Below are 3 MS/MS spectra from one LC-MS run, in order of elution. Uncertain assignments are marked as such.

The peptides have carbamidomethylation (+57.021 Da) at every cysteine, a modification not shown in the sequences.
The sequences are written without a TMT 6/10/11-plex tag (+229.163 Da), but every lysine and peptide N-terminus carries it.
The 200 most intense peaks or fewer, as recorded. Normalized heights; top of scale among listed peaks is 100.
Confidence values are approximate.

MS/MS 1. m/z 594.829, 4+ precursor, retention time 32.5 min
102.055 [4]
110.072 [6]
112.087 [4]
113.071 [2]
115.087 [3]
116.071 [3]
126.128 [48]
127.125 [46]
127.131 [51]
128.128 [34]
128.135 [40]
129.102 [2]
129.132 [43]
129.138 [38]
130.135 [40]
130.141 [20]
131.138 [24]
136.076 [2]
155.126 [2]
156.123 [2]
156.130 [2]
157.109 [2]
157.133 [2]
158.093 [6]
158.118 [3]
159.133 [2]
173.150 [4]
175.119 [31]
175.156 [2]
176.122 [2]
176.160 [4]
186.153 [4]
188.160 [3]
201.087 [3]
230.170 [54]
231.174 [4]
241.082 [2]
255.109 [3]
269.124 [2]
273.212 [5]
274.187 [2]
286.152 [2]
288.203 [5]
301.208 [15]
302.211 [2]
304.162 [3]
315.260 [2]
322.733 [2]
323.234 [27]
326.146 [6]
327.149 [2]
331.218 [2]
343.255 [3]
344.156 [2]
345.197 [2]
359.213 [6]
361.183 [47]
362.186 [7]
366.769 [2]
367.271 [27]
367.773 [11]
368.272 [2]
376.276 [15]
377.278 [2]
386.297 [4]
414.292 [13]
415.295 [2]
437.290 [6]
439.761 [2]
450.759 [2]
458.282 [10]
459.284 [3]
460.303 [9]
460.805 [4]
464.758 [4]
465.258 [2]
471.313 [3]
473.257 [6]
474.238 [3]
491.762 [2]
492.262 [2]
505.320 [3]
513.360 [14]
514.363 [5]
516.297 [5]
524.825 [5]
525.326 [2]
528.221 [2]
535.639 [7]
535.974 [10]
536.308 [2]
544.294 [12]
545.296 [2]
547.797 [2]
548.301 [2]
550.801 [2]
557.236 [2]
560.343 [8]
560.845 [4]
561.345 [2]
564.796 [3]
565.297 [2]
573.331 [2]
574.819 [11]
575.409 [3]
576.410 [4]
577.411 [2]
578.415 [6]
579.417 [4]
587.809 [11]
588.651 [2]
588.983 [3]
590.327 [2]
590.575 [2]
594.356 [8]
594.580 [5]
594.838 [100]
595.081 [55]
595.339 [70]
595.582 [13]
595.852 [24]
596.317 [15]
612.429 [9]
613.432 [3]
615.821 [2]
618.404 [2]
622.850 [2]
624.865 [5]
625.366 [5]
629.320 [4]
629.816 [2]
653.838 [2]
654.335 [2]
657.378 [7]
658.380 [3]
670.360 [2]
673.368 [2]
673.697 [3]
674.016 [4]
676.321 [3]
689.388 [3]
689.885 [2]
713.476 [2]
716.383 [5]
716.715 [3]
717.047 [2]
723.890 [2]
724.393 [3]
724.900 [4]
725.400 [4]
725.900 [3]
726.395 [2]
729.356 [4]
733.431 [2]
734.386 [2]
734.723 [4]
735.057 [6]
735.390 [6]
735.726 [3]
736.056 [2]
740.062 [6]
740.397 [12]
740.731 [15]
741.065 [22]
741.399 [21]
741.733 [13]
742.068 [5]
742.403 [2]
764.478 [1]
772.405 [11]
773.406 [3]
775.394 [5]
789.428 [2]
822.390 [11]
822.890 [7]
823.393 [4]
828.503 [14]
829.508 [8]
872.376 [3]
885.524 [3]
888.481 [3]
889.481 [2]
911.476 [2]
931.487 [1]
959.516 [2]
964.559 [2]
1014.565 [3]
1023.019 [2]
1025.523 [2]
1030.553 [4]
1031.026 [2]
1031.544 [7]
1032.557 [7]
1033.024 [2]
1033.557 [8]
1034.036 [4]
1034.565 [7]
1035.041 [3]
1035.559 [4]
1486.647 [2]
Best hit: no confident match
Observed mass: 2375.287 Da

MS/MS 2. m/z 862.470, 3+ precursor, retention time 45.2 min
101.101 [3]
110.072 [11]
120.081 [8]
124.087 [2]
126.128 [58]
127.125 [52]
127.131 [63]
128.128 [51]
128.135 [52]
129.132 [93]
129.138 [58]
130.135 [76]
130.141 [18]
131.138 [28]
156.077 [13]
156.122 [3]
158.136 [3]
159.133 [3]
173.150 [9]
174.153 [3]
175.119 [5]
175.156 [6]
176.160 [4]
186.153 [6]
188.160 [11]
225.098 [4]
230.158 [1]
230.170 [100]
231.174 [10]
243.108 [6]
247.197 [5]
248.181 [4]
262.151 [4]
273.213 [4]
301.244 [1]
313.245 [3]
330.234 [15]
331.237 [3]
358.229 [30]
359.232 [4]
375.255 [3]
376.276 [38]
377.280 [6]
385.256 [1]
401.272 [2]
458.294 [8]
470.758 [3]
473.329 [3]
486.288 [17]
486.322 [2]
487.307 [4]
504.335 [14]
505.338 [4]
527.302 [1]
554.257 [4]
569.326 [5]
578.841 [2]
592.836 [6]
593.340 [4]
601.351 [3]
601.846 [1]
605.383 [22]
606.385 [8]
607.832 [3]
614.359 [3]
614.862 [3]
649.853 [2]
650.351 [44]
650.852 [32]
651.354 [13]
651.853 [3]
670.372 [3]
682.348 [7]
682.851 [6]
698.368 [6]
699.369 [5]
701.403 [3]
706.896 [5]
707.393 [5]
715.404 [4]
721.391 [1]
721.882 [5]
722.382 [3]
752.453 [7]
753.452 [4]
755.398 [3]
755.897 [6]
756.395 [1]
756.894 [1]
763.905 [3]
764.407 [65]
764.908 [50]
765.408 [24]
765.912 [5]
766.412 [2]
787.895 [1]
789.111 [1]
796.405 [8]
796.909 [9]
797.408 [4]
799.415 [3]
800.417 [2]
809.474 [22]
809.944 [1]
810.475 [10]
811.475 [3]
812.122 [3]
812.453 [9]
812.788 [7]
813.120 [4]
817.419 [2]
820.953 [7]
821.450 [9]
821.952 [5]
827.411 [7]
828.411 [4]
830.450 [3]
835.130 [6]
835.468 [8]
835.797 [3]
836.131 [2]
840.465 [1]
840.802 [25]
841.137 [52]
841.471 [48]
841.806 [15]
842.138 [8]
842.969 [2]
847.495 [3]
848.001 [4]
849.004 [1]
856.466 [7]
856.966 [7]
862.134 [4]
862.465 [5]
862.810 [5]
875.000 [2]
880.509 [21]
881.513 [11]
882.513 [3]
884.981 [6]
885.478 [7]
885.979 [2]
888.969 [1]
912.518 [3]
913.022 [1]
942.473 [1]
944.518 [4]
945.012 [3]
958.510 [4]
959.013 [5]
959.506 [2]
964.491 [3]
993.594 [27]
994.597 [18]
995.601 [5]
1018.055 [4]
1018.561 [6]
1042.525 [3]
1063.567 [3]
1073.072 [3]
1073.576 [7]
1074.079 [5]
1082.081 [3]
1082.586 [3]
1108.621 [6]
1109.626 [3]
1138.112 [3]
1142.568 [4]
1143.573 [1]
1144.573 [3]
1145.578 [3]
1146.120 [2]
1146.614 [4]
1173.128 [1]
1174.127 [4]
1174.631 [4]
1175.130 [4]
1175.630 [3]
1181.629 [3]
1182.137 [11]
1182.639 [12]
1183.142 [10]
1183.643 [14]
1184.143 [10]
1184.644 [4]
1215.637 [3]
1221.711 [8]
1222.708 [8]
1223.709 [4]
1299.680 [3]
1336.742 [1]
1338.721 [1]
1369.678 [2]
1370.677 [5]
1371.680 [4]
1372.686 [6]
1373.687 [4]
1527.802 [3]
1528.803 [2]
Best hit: QQM(ox)EEKDLDIAGFTQK with an M+1 precursor (0.99)
Chemical formula: C104[13C]12H189N24[15N]3O36S; Calculated monoisotopic mass: 2583.3823 Da; Bond coverage: 13 of 15; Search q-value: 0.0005; Protein: Unconventional myosin-XVIIIa (Myo18a, Q9JMH9); Observed mass: 2584.388 Da (M+1 peak)
Fragment matches:
* 120.081 = Imm-F
* 126.128 = tag reporter
* 127.125 = tag reporter
* 127.131 = tag reporter
* 128.128 = tag reporter
* 128.135 = tag reporter
* 129.132 = tag reporter
* 129.138 = tag reporter
* 130.135 = tag reporter
* 130.141 = tag reporter
* 131.138 = tag reporter
* 230.170 = whole tag
* 231.174 = whole tag 13C
* 330.234 = a1
* 331.237 = a1 13C
* 358.229 = b1
* 359.232 = b1 13C
* 376.276 = y1
* 377.280 = y1 13C
* 458.294 = a2
* 486.288 = b2
* 486.322 = y2-H2O
* 487.307 = y2-NH3
* 504.335 = y2
* 505.338 = y2 13C
* 569.326 = b3-CH4SO
* 605.383 = y3
* 606.385 = y3 13C
* 682.348 = b7++
* 682.851 = b7++ 13C
* 698.368 = b4-CH4SO
* 699.369 = b4-CH4SO 13C
* 701.403 = internal KDLD
* 752.453 = y4
* 753.452 = y4 13C
* 787.895 = b9-NH3++
* 796.405 = b9++
* 796.909 = b9++ 13C
* 797.408 = b9++ 13C2
* 809.474 = y5
* 810.475 = y5 13C
* 811.475 = y5 13C2
* 827.411 = b5-CH4SO
* 828.411 = b5-CH4SO 13C
* 840.802 = precursor-CH4SO+++
* 841.137 = precursor-CH4SO+++ 13C
* 841.471 = precursor-CH4SO+++ 13C2
* 841.806 = precursor-CH4SO+++ 13C3
* 847.495 = y11++
* 848.001 = y11++ 13C
* 856.466 = precursor-NH3+++
* 862.134 = precursor+++
* 862.465 = precursor+++ 13C
* 880.509 = y6
* 881.513 = y6 13C
* 882.513 = y6 13C2
* 993.594 = y7
* 994.597 = y7 13C
* 995.601 = y7 13C2
* 1108.621 = y8
* 1109.626 = y8 13C
* 1221.711 = y9
* 1222.708 = y9 13C
* 1223.709 = y9 13C2
* 1336.742 = y10
* 1527.802 = b9-CH4SO
* 1528.803 = b9-CH4SO 13C

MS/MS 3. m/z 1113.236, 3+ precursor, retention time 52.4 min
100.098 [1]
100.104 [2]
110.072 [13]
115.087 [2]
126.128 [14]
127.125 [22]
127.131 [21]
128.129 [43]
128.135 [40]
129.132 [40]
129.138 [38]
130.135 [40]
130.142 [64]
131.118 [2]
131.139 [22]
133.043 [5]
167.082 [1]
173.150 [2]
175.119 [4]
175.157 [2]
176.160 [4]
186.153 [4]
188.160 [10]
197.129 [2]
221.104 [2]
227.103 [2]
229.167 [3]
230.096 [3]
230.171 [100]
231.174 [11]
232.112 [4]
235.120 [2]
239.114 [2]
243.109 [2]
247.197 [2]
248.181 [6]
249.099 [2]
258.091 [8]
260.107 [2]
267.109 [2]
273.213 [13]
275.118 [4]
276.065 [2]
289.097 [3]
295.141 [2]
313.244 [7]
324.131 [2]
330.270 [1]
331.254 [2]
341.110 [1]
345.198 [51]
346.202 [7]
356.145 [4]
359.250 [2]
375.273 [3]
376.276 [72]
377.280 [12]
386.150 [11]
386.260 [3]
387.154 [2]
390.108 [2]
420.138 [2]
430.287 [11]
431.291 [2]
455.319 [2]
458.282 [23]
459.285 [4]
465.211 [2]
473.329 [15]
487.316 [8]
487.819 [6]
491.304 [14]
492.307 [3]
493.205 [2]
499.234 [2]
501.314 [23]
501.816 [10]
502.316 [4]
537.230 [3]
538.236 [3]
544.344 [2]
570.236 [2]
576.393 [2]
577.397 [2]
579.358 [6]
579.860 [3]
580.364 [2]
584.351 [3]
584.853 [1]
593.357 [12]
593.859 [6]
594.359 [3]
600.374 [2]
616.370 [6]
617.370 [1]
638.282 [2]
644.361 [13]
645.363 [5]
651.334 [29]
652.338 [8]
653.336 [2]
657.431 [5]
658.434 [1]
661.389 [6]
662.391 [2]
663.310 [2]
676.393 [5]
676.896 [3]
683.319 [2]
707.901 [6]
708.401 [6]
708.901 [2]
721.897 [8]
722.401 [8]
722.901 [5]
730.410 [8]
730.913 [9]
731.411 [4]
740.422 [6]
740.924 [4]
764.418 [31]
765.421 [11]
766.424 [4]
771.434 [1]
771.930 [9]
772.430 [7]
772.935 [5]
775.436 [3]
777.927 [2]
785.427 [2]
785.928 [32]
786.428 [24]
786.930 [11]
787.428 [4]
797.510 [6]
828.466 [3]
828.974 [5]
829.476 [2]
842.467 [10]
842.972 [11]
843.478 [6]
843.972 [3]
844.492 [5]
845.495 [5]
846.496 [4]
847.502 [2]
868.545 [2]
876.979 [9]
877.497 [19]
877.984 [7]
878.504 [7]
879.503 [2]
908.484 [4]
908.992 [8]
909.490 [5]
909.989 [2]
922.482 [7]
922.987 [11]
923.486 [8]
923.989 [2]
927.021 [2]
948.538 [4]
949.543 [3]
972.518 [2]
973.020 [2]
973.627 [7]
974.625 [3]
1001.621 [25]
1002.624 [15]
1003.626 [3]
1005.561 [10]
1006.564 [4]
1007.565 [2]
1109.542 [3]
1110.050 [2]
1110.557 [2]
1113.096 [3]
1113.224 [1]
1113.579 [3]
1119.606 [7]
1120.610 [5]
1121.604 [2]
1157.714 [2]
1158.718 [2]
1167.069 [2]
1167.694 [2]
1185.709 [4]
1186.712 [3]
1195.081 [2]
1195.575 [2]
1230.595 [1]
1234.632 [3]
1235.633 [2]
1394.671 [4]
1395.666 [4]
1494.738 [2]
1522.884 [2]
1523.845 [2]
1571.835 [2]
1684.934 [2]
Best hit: DIWKPSPCQICVCDNGAILCDK with an M+1 precursor (0.99)
Chemical formula: C135[13C]12H237N34[15N]3O42S4; Calculated monoisotopic mass: 3335.6743 Da; Bond coverage: 19 of 21; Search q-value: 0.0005; Protein: Collagen alpha-2(V) chain (Col5a2, Q3U962); Observed mass: 3336.686 Da (M+1 peak)
Fragment matches:
* 126.128 = tag reporter
* 127.125 = tag reporter
* 127.131 = tag reporter
* 128.129 = tag reporter
* 128.135 = tag reporter
* 129.132 = tag reporter
* 129.138 = tag reporter
* 130.135 = tag reporter
* 130.142 = tag reporter
* 131.139 = tag reporter
* 133.043 = Imm-C(cam)
* 230.096 = internal PC-CO
* 230.171 = whole tag
* 231.174 = whole tag 13C
* 232.112 = internal CV-CO
* 243.109 = internal NGA
* 258.091 = internal PC
* 260.107 = internal CV
* 276.065 = internal CD
* 289.097 = internal CQ
* 345.198 = b1
* 346.202 = b1 13C
* 359.250 = y1-NH3
* 376.276 = y1
* 377.280 = y1 13C
* 386.150 = internal PCQ
* 387.154 = internal PCQ 13C
* 390.108 = internal CDN
* 420.138 = internal CVC
* 430.287 = a2
* 431.291 = a2 13C
* 455.319 = internal KP
* 458.282 = b2
* 459.285 = b2 13C
* 491.304 = y2
* 492.307 = y2 13C
* 499.234 = internal PCQI
* 501.314 = b4++
* 501.816 = b4++ 13C
* 502.316 = b4++ 13C2
* 544.344 = internal WK
* 570.236 = internal PSPCQ
* 584.351 = b6-H2O++
* 584.853 = b6-H2O++ 13C
* 593.357 = b6++
* 593.859 = b6++ 13C
* 594.359 = b6++ 13C2
* 616.370 = a3
* 617.370 = a3 13C
* 644.361 = b3
* 645.363 = b3 13C
* 651.334 = y3
* 652.338 = y3 13C
* 653.336 = y3 13C2
* 657.431 = internal IWK
* 658.434 = internal IWK 13C
* 683.319 = internal PSPCQI
* 721.897 = b8++
* 722.401 = b8++ 13C
* 722.901 = b8++ 13C2
* 764.418 = y4
* 765.421 = y4 13C
* 766.424 = y4 13C2
* 785.928 = b9++
* 786.428 = b9++ 13C
* 786.930 = b9++ 13C2
* 787.428 = b9++ 13C3
* 842.467 = b10++
* 842.972 = b10++ 13C
* 843.478 = b10++ 13C2
* 843.972 = b10++ 13C3
* 877.497 = y5
* 878.504 = y5 13C
* 879.503 = y5 13C2
* 922.482 = b11++
* 922.987 = b11++ 13C
* 923.486 = b11++ 13C2
* 923.989 = b11++ 13C3
* 948.538 = y6
* 949.543 = y6 13C
* 973.627 = a4
* 974.625 = a4 13C
* 1001.621 = b4
* 1002.624 = b4 13C
* 1003.626 = b4 13C2
* 1005.561 = y7
* 1006.564 = y7 13C
* 1007.565 = y7 13C2
* 1109.542 = b14++
* 1110.050 = b14++ 13C
* 1110.557 = b14++ 13C2
* 1119.606 = y8
* 1120.610 = y8 13C
* 1121.604 = y8 13C2
* 1157.714 = a6
* 1158.718 = a6 13C
* 1167.694 = b6-H2O
* 1185.709 = b6
* 1186.712 = b6 13C
* 1195.081 = b16++
* 1195.575 = b16++ 13C
* 1230.595 = b17++
* 1234.632 = y9
* 1235.633 = y9 13C
* 1394.671 = y10
* 1395.666 = y10 13C

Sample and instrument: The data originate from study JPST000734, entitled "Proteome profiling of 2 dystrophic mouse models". Species of origin: Mus musculus. Recorded for this sample: strain: C57BL/6 background; material: tibialis anterior muscle; health: mixed: healthy and Duchenne muscular dystrophy models; time: 16 weeks of age; multiplexed genotypes: wild type, mdx, mdx52 (3 mice each); fraction: IEF fraction 41. Proteins were digested with trypsin. MS2 spectra: HCD, acquired on Q Exactive.